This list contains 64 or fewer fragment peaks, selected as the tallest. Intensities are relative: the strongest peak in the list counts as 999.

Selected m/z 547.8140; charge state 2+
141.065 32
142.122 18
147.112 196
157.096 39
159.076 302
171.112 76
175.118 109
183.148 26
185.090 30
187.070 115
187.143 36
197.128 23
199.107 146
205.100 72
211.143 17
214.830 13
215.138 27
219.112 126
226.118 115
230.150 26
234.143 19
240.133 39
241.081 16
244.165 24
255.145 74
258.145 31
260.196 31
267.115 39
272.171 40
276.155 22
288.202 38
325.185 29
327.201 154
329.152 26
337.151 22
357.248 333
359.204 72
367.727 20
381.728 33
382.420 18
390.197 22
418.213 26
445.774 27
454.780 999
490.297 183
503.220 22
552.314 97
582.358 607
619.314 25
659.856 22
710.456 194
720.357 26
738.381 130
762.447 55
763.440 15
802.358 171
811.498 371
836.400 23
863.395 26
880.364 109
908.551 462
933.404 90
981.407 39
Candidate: DAPTKPQPLK
Chance of being right: 99%
Error: +0.3 ppm
Share of listed intensity explained: 73%
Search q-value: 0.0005
Precursor neutral mass: 1093.613 Da
Explained peaks:
mz,ion
147.11,y1
159.08,a2
171.11,internal PT-CO
183.15,internal PL-CO
187.07,b2
199.11,internal PT
211.14,internal PL
226.12,internal PQ
230.15,internal TK
260.20,y2
327.20,internal PTK
357.25,y3
418.21,b8(2+)
445.77,y8-H2O(2+)
454.78,y8(2+)
490.30,y9(2+)
552.31,internal PTKPQ
582.36,y5
710.46,y6
720.36,b7-H2O
738.38,b7
811.50,y7
908.55,y8

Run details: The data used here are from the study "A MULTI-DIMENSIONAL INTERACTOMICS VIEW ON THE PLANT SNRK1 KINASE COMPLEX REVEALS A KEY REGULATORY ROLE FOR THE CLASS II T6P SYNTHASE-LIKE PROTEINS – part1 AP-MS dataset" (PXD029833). Material from Arabidopsis thaliana was analysed. Proteins were digested with trypsin.